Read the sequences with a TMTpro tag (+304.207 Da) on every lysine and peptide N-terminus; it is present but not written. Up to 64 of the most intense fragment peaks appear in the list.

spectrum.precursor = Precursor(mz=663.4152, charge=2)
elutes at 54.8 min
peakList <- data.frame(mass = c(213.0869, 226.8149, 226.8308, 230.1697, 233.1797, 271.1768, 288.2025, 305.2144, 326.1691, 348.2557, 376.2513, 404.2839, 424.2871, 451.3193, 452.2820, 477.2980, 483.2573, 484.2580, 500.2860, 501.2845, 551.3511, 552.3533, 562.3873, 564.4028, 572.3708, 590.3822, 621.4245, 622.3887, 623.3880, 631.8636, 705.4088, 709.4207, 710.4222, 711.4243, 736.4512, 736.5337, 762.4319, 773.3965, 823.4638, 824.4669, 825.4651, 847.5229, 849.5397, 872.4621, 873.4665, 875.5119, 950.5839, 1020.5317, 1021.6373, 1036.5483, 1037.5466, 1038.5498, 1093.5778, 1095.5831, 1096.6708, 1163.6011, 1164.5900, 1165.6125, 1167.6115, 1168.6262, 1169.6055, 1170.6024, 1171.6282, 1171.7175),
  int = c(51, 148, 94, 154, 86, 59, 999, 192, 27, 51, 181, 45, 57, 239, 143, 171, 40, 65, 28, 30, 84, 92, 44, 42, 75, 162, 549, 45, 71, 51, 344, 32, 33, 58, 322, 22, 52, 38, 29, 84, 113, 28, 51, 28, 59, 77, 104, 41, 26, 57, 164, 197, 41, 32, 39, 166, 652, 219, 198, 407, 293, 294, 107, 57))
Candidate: ATIDGLK 99%
Precursor error: -4.0 ppm
Cleavages seen: 6 of 6
Protein: Small ribosomal subunit protein uS5 (rpsE, Q6MJ29)
Organism: Bdellovibrio bacteriovorus
Observed mass: 1324.816 Da
Stretches of unproven order: none
Matched peaks: 305.2144 (whole tag), 348.2557 (a1), 376.2513 (b1), 451.3193 (y1), 477.2980 (b2), 562.3873 (a3), 564.4028 (y2), 572.3708 (b3-H2O), 590.3822 (b3), 621.4245 (y3), 705.4088 (b4), 736.4512 (y4), 762.4319 (b5), 847.5229 (a6), 849.5397 (y5), 875.5119 (b6), 950.5839 (y6)

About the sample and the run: The sample under study is from Bdellovibrio bacteriovorus HD100. Sample conditions: strain: HD100 and K-12 MG1655; material: cell pellet; genotype: wild type; medium: Ca/HEPES buffer. The proteins were cleaved with trypsin. For these measurements the instrument was Orbitrap Fusion Lumos.